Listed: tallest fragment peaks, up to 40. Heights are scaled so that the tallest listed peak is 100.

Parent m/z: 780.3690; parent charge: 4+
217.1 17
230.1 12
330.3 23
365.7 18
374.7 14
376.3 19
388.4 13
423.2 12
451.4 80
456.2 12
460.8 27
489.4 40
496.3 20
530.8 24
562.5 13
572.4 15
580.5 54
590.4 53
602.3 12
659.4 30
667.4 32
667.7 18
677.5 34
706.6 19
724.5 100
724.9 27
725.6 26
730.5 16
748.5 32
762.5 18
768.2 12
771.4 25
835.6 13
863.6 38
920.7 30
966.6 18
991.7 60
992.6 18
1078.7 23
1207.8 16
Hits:
- (+304.21)-ALTSADGASEEQSQNDEDNQGSEK(+304.21), 0.99
Mods: a TMTpro tag on the N-terminus and a TMTpro tag on K24 | Formula: C112[13C]14H202N32[15N]4O55 | Explained intensity: 68% | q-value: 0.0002 | Protein match: Small ribosomal subunit protein mS27 (MRPS27, Q92552) | Organism: Homo sapiens | Order taken from the database: E11-D18, N19-Q20
Fragment matches: 724.5 [y4]; 451.4 [y1]; 991.7 [b8]; 580.5 [y2]; 590.4 [b3]; 489.4 [b2]; 863.6 [b6]; 677.5 [b4]; 667.4 [y3]; 748.5 [b5]; 920.7 [b7]; 659.4 [b4-H2O]; 1078.7 [b9]; 376.3 [b1]; 706.6 [y4-H2O]; 966.6 [y6]; 992.6 [b8 13C]; 730.5 [b5-H2O]; 1207.8 [b10]; 572.4 [b3-H2O]; 562.5 [a3 or y2-H2O]

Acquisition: Sample organism: Homo sapiens. enzyme=trypsin. The peptide ions were fragmented by HCD; the mass spectrometer was Orbitrap Eclipse. Low-resolution MS/MS; allow 0.5 m/z on fragment masses.